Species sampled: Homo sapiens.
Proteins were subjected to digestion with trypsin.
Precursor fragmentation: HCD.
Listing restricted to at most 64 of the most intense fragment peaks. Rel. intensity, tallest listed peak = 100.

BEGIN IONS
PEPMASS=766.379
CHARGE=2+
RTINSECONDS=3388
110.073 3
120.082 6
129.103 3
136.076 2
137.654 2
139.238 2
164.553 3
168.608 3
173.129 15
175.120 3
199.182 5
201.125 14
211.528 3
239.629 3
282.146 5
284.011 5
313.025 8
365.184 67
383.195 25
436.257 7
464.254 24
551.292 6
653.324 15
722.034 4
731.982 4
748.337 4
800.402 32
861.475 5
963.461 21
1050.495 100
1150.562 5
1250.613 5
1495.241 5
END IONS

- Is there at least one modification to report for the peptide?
  Modified: yes (cyclisation to pyroglutamate on the N-terminus).

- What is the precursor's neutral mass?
  1530.743 Da, obtained as 2 × (m/z − 1.00728).

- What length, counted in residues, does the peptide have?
  Length: 13 residues.

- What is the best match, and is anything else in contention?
  1. [Gln->pyro-Glu]-QAVTVSYFYDVTR 99%

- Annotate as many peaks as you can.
  120.082 [imm(F)] | 136.076 [imm(Y)] | 173.129 [int(VT-CO)] | 175.120 [y1] | 201.125 [int(VT)] | 282.146 [b3] | 365.184 [b4-H2O] | 383.195 [b4] | 464.254 [b5-H2O] | 551.292 [b6-H2O] | 653.324 [y5] | 800.402 [y6] | 963.461 [y7] | 1050.495 [y8] | 1250.613 [y10]